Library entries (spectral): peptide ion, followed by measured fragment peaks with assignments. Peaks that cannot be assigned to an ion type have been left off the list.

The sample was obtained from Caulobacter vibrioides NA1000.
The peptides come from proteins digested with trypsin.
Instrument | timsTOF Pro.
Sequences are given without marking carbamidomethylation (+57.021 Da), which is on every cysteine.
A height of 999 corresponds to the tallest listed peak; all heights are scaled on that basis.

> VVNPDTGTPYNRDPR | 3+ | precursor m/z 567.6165
(272.169 921) y2; (313.189 55) b3; (538.273 26) y9++; (580.281 33) y10-NH3++; (588.790 150) y10++; (646.300 230) y11++; (686.311 39) y12-NH3++; (801.384 104) y14++; (1388.655 999) y12; (1485.686 178) y13-NH3
(1502.695 762) y13
Confidence: confident

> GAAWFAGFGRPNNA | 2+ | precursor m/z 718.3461
(276.135 78) int. FAG; (333.155 125) int. AGFG; (358.187 308) a4; (386.187 132) b4; (388.198 66) y7++; (415.198 150) y4; (505.254 398) a5; (533.251 432) b5; (571.297 173) y5; (604.288 435) b6
(628.315 776) y6; (661.308 101) b7; (709.346 76) prec-H2O++; (775.375 392) y7; (808.376 284) b8; (832.396 788) y8; (903.439 708) y9; (1021.508 69) b10; (1022.506 76) b10 isotope; (1050.512 999) y10
(1236.583 320) y11; (1435.684 258) prec
Confidence: confident

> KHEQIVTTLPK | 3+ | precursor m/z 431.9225
(226.156 124) y2-H2O; (244.167 624) y2; (253.622 65) b4-NH3++; (357.253 128) y3; (378.174 203) b3-NH3; (409.728 70) b7-H2O++; (458.298 234) y4; (495.268 66) a4; (506.234 227) b4-NH3; (508.248 170) int. HEQI
(523.262 435) b4; (541.328 102) y5-H2O; (559.345 999) y5; (608.348 301) a5; (636.347 530) b5; (658.412 231) y6; (937.518 83) b8
Confidence: confident